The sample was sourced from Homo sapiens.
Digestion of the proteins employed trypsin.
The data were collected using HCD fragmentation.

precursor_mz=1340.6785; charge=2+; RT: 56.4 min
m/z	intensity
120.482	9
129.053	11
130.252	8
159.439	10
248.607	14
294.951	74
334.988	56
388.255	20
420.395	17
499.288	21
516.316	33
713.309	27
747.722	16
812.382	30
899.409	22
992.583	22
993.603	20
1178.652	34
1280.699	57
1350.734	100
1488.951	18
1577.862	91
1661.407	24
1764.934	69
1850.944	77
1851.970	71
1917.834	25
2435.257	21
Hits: {"AN(+0.98)TNSLEVSWGAVATADSYLLQLQK": 0.50, "ANTN(+0.98)SLEVSWGAVATADSYLLQLQK": 0.40}
From protein: Host cell factor 1 (HCFC1, P51610); Protein positions: 375-399; Species: Homo sapiens; Precursor neutral mass: 2679.342 Da
Peak labels, taking the likeliest candidate: 388.255 is y3+; 516.316 is y4+; 992.583 is y8+; 1178.652 is y10+; 1350.734 is y12+; 1577.862 is y15+; 499.288 is y4-NH3+; 713.309 is b7-H2O+; 812.382 is b8-H2O+; 899.409 is b9-H2O+